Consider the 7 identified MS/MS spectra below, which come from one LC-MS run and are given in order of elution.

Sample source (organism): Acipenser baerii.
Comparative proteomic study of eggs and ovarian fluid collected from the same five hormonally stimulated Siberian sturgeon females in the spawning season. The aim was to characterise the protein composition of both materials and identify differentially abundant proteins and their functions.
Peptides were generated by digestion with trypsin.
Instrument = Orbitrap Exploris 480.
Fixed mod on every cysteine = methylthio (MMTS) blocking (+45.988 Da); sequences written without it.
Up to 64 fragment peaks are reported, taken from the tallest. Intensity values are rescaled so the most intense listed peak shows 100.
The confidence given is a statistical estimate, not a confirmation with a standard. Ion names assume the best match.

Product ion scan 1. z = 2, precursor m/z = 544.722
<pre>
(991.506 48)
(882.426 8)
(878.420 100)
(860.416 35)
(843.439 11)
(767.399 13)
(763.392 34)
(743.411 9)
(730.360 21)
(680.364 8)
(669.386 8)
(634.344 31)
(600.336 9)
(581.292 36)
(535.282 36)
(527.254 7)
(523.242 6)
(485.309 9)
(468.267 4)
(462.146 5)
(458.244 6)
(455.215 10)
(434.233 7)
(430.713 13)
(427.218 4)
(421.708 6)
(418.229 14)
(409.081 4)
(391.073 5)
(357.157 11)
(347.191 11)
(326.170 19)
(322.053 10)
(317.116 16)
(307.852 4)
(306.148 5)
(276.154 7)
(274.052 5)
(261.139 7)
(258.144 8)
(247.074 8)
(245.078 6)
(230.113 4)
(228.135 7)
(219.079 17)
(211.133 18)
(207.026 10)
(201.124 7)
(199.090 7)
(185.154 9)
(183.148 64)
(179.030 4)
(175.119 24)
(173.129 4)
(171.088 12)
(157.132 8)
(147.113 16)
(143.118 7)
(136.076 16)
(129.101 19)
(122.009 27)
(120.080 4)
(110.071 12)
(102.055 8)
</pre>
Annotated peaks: 581.292 -> y5; 122.009 -> a1; 129.101 -> y1-H2O; 147.113 -> y1; 136.076 -> imm(Y); 418.229 -> y4; 767.399 -> y7; 347.191 -> y3; 322.053 -> b3; 207.026 -> b2; 680.364 -> y6; 882.426 -> y8; 102.055 -> imm(E); 258.144 -> y2-H2O; 276.154 -> y2; 391.073 -> b4-H2O; 306.148 -> int. YAA; 179.030 -> a2; 409.081 -> b4
Putative peptide: CGDSVYAAEK
How sure: secure
Lower-ranked matches: none

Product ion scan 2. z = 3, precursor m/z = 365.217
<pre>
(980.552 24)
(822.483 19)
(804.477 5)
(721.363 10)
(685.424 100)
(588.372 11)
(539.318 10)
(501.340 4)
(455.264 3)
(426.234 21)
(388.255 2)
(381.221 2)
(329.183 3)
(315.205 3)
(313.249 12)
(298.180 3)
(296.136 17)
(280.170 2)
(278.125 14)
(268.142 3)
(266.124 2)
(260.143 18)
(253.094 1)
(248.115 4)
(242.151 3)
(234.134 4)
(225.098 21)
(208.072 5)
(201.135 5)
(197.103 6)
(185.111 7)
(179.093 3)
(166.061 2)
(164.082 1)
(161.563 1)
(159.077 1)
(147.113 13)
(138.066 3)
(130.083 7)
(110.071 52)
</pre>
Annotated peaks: 685.424 -> y6; 110.071 -> imm(H); 980.552 -> y9; 426.234 -> int. PSLQ; 225.098 -> int. SH; 822.483 -> y7; 296.136 -> int. ASH; 278.125 -> int. ASH-H2O; 147.113 -> y1; 588.372 -> y5; 539.318 -> int. PSLQI; 197.103 -> int. SH-CO; 804.477 -> y7-H2O; 501.340 -> y4; 455.264 -> y8^2+; 329.183 -> int. SLQ; 242.151 -> int. LQ; 388.255 -> y3; 159.077 -> int. AS
Putative peptide: LASHPSLQIK
How sure: secure
Lower-ranked matches: none

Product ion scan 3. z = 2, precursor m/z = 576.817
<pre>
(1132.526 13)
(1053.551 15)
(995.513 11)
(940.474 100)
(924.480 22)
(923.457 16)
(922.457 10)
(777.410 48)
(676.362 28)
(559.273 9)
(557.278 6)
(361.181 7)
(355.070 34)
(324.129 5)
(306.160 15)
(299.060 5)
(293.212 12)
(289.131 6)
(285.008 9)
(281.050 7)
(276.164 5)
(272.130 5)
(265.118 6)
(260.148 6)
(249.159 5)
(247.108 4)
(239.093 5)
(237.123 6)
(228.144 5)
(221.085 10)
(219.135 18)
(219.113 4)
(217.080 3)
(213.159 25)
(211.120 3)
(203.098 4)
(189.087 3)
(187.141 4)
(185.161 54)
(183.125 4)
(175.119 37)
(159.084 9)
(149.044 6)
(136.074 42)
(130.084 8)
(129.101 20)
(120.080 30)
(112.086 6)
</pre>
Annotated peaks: 940.474 -> y8; 777.410 -> y7; 136.074 -> imm(Y); 175.119 -> y1; 676.362 -> y6; 213.159 -> b2; 1053.551 -> y9; 922.457 -> y8-H2O; 361.181 -> y3; 112.086 -> imm(R-NH3); 237.123 -> int. YT-CO; 265.118 -> int. YT; 247.108 -> int. YT-H2O
Putative peptide: VLYTTLTGER
How sure: secure
Lower-ranked matches: none

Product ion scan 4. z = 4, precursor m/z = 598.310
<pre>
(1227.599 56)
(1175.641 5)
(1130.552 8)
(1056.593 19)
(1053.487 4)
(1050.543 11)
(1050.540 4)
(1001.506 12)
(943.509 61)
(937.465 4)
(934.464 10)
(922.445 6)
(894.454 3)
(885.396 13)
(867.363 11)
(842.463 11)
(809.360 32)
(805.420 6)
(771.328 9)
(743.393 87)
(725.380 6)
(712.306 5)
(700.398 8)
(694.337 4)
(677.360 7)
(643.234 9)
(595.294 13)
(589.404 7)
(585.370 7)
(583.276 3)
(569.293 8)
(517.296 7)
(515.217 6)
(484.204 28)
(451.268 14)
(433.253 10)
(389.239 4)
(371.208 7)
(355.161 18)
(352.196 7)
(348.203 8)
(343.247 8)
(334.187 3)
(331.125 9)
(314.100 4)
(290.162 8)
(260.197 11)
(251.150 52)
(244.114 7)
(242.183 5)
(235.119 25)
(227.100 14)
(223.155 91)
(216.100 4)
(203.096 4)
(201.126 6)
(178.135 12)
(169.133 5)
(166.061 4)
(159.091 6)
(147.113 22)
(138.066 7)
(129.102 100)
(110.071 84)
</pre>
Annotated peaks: 129.102 -> y1-H2O; 110.071 -> imm(H); 1227.599 -> y10; 147.113 -> y1; 1001.506 -> y8; 771.328 -> int. PEDWDK; 331.125 -> int. SQD; 643.234 -> int. PEDWD; 1130.552 -> y9; 348.203 -> int. PHL; 700.398 -> y6; 585.370 -> y5; 159.091 -> imm(W); 242.183 -> b2; 694.337 -> int. PHLMSQ; 1050.540 -> b9
Putative peptide: LKPHLMSQDIPEDWDKNPVK
How sure: probable
Lower-ranked matches: none

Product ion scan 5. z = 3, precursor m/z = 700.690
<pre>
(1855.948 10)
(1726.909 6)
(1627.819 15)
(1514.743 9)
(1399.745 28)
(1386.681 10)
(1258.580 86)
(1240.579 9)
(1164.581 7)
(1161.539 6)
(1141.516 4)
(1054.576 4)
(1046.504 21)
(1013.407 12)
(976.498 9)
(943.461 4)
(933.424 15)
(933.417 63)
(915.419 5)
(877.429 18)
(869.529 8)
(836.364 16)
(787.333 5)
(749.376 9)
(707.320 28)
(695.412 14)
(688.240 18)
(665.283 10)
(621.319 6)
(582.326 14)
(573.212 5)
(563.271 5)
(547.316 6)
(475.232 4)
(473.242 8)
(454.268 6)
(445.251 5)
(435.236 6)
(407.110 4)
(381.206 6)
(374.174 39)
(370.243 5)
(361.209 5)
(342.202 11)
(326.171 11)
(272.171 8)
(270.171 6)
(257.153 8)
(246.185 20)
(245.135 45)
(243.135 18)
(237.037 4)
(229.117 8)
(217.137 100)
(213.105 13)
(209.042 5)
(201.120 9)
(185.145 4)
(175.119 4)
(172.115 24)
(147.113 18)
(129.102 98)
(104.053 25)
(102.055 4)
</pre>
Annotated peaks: 217.137 -> a2; 129.102 -> y1-H2O; 1258.580 -> y12; 933.417 -> y9; 245.135 -> b2; 374.174 -> b3; 707.320 -> y7; 104.053 -> imm(M); 1046.504 -> y10; 246.185 -> y2; 147.113 -> y1; 243.135 -> int. LE; 836.364 -> y8; 1627.819 -> y16; 326.171 -> int. PDL; 342.202 -> int. LEV; 1386.681 -> y13; 1855.948 -> y18; 1514.743 -> y15; 976.498 -> y19-NH3^2+; 1240.579 -> y12-H2O; 229.117 -> int. EV; 473.242 -> b4; 1161.539 -> y11; 1726.909 -> y17; 454.268 -> int. KPDL; 563.271 -> y5; 445.251 -> a4; 361.209 -> y3; 915.419 -> y9-H2O; 102.055 -> imm(E); 1054.576 -> b10
Putative peptide: MLEVLGAKPDLPEGSSDDVK
How sure: secure
Lower-ranked matches: none

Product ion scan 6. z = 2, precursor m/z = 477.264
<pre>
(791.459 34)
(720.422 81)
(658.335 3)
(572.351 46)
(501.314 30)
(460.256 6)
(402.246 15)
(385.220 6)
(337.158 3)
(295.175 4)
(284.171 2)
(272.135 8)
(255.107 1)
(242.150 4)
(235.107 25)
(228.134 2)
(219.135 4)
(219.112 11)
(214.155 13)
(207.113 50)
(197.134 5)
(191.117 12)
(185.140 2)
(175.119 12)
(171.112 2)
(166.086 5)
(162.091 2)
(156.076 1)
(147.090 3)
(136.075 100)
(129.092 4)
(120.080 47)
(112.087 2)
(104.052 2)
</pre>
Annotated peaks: 136.075 -> imm(Y); 207.113 -> a2; 120.080 -> imm(F); 572.351 -> y5; 501.314 -> y4; 235.107 -> b2; 402.246 -> y3; 191.117 -> int. AF-CO; 175.119 -> y1; 219.112 -> int. AF; 272.135 -> y2-NH3; 385.220 -> y3-NH3; 112.087 -> imm(R-NH3); 228.134 -> int. LN; 171.112 -> int. AV
Putative peptide: YAFAVLNR
How sure: secure
Lower-ranked matches: none

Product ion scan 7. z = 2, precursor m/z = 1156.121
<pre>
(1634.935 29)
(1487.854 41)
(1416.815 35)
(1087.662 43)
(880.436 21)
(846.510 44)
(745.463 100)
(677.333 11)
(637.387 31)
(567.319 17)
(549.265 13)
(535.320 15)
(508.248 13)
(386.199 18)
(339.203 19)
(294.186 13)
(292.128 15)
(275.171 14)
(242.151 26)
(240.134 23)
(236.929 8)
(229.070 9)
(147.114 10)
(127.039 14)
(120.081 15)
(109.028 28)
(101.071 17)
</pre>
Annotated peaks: 745.463 -> y6; 846.510 -> y7; 1087.662 -> y9; 1487.854 -> y13; 1416.815 -> y12; 1634.935 -> y14; 242.151 -> int. IQ; 240.134 -> b3-H2O; 339.203 -> int. PIQ; 386.199 -> b4; 101.071 -> imm(Q); 120.081 -> imm(F); 292.128 -> int. QY; 535.320 -> y4; 549.265 -> b5; 294.186 -> y2; 677.333 -> b6; 147.114 -> y1
Putative peptide: GSIQYQFASEILQTPIQLFK
How sure: secure
Lower-ranked matches: none